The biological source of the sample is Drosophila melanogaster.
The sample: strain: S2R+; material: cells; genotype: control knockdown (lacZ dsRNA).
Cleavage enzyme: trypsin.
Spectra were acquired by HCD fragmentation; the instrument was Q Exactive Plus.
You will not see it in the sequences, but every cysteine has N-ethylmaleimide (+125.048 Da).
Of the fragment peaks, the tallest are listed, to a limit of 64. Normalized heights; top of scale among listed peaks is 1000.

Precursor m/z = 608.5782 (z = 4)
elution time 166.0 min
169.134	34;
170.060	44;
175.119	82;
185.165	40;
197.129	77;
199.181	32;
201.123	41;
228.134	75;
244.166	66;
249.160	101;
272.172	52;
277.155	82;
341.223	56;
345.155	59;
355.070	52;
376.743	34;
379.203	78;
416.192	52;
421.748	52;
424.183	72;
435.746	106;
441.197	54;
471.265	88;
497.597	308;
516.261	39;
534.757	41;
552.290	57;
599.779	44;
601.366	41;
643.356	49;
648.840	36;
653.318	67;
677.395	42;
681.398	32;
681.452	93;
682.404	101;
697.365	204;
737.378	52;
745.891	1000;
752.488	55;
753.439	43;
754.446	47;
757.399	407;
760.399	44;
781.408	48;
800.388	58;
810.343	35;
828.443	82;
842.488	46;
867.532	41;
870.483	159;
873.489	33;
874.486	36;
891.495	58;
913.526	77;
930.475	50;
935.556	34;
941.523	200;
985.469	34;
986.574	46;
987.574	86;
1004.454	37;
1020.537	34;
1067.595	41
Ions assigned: 175.12 -> y1+ +R; 272.17 -> y2+ +P; 341.22 -> y6++; 376.74 -> y7++ +A; 1067.60 -> y9+ +WE; 648.84 -> y11++ +ND; 697.37 -> y12++ +P; 745.89 -> y13++ +P; 497.60 -> y13+++; 781.41 -> y14++ +A; 643.36 -> b5+; 757.40 -> b6+ +N; 379.20 -> b6++; 870.48 -> b7+ +L; 435.75 -> b7++; 941.52 -> b8+ +A; 471.27 -> b8++; 737.38 -> y13-NH3++; 842.49 -> a7+; 913.53 -> a8+; 228.13 -> internal-LN; 424.18 -> internal-PPND
Candidate: FRPELNLAPPNDWEAPAKIPR
Match confidence: almost certain
Modified residues: none | Chemical formula: C112H171N31O30 | Error: +1.2 ppm | Intensity explained: 60% | Bond coverage: 11 of 20 | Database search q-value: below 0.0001 | Order not shown by the fragments: F1-L5, N11-D12, W13-E14, P16-I19